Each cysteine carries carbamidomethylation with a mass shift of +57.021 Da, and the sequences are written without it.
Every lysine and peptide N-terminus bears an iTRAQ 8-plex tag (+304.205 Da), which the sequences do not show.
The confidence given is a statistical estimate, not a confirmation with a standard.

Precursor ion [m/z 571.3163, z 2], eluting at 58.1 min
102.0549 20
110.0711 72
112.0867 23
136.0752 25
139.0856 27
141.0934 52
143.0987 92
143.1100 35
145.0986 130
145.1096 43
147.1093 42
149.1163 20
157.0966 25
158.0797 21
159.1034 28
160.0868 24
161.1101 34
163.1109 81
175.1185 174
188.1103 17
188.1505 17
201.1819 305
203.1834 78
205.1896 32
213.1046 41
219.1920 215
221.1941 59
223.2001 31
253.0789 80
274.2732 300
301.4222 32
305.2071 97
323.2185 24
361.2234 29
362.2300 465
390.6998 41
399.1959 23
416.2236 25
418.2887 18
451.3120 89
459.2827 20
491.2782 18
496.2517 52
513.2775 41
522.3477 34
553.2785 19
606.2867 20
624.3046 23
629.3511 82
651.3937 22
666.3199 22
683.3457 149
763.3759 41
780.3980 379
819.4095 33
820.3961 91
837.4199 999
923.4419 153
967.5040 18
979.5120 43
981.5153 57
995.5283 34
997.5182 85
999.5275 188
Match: GPP[+15.9949]GPP[+15.9949]GAR 60%
Measured neutral mass: 1140.618 Da
Fragment assignments: 112.0867: immonium R-NH3, 175.1185: y1+, 362.2300: b1+, 390.6998: y8++, 399.1959: y4-NH3+, 416.2236: y4+, 459.2827: b2+, 496.2517: y5-NH3+, 513.2775: y5+, 553.2785: y6-NH3+, 629.3511: b4+, 666.3199: y7-NH3+, 683.3457: y7+, 763.3759: y8-NH3+, 780.3980: y8+, 967.5040: b8+

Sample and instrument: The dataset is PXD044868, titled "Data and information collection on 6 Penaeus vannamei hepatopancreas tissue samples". Source organism: Penaeus vannamei. The sample: material: hepatopancreas; treatment: white spot syndrome virus infection; time: 12 h post infection. Proteolysis: trypsin. Run on Q Exactive HF.